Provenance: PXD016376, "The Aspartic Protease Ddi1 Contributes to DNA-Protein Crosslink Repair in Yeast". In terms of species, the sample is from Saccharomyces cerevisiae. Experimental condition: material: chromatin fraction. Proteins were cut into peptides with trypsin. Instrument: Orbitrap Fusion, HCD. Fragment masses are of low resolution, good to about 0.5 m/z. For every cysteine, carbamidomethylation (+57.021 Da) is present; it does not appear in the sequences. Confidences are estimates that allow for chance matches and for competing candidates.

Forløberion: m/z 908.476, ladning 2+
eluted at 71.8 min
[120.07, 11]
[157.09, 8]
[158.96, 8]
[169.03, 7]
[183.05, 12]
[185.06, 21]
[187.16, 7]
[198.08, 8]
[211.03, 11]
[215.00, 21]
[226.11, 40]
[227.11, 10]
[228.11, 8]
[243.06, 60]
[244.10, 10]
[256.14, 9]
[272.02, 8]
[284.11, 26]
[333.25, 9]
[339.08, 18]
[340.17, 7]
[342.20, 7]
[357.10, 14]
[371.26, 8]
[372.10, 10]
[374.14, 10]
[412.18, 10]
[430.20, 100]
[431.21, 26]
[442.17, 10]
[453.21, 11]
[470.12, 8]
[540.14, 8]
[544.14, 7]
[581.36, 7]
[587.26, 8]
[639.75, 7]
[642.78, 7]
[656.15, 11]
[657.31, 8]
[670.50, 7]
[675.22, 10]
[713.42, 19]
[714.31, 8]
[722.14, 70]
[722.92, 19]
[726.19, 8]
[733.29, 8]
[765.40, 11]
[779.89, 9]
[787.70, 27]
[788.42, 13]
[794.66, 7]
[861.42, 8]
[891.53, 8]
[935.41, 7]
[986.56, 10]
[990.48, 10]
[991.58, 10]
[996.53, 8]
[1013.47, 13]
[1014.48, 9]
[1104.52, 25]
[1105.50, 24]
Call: LEMPQINSGIFGVPWK
Est. probability: 90%
Alternative assignments: none
Formula: C85H130N20O22S; Calculated monoisotopic mass: 1814.9389 Da; Backbone bonds with an ion: 7 of 15; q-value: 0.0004; Taxon: Saccharomyces cerevisiae; Order not shown by the fragments: L1-E2, P4-I6, S8-I10, F11-V13, W15-K16
Assigned peaks: 430.20 (y3); 722.14 (y13^2+); 243.06 (b2); 787.70 (y14^2+); 431.21 (y3 M+1); 1104.52 (y10); 215.00 (a2); 120.07 (imm F); 453.21 (b4-H2O); 990.48 (y9); 374.14 (b3); 412.18 (y3-H2O); 333.25 (y2); 158.96 (imm W); 733.29 (y6); 581.36 (b5-H2O)